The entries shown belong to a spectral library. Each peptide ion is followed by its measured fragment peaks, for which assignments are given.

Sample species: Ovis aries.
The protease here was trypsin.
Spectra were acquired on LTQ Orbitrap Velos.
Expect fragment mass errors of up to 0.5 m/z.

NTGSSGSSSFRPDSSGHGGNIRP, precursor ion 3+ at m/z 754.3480
216.1=14.6(b2) 255.2=8.7(b3-H2O or y2-NH3) 272.2=6.2(y2) 315.1=7.0 343.3=6.3(b4-NH3)
412.2=5.1 429.3=10.4(b5-H2O) 469.3=5.9 487.3=5.5(b6-NH3) 491.3=15.0(y10++)
492.0=12.7 516.2=5.0 556.4=19.3(y5) 574.5=5.3 597.4=5.1(y12++)
613.4=52.6(y6) 614.4=12.9(y6 13C) 635.4=4.8 671.5=6.0 675.4=11.5(y13++ or b14-H2O++)
683.0=12.4(y21+++) 704.6=5.6 710.4=5.6 714.1=5.5 716.6=5.9
718.6=4.7 728.2=7.8(b15++) 765.0=4.7 792.7=18.1(y15++) 793.5=4.8
802.7=5.6 807.6=6.8(y8) 824.9=6.9(b17++) 834.5=7.5 836.2=32.3(y16++)
837.1=5.4 854.1=5.1 871.1=5.9 879.8=32.0(y17++) 894.5=6.6
895.6=5.6 899.2=6.5 908.3=41.4(y18++) 909.3=9.1 921.6=4.7
943.6=5.5 951.8=43.6(y19++) 952.5=12.3 981.7=33.0(y10) 982.6=12.6(y10 13C)
995.4=42.2(y20++ or b21++) 996.2=13.4 1005.8=5.7 1014.8=9.3(y21-H2O++) 1023.8=100.0(y21++)
1024.7=34.2 1065.6=5.0 1066.5=6.2 1068.7=10.7(b11) 1080.0=5.4
1176.7=4.7 1193.8=14.7(y12) 1194.8=8.2(y12 13C) 1280.7=7.8(b13)
Match confidence: 99%

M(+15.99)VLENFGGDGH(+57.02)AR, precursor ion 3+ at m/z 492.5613
155.1=15.9 157.1=6.4(y1-H2O) 175.0=7.9(y1) 183.0=7.8 219.0=66.8(a2)
220.1=5.4 223.3=6.6 234.2=7.1 243.2=7.0 246.1=15.5(y2)
247.1=37.9(b2) 249.2=6.9 260.2=8.6 268.2=5.6 273.7=24.7
276.3=4.7 296.2=7.3 335.3=4.8(y6++) 357.1=5.4 360.2=25.4(b3)
363.6=11.2(y7++) 376.0=5.1 408.0=5.4 412.4=5.8 421.9=7.2
425.3=5.6 437.3=13.0(y8++) 440.3=6.4(y3) 447.1=9.7 448.4=5.6
450.6=5.5 465.3=5.1 497.3=14.0(y4) 539.2=9.5 541.0=4.9
550.0=12.7 558.7=28.1(y10++) 559.4=10.1 563.0=39.5 564.0=8.9
570.6=5.0 584.1=5.0 585.2=5.8 586.5=5.1 588.9=8.6
594.4=6.9 599.5=7.0 603.3=8.6(b5) 608.0=6.7 612.4=13.5(y5)
615.5=100.0(y11++) 620.4=6.1 665.1=8.3(y12++) 669.2=11.8(y6) 670.2=25.2
685.7=6.4 700.5=5.3 709.6=6.5 726.5=24.0(y7) 727.4=9.7(y7 13C)
729.5=5.5 842.6=7.5 843.6=5.6 873.5=5.2(y8)
Match confidence: 90%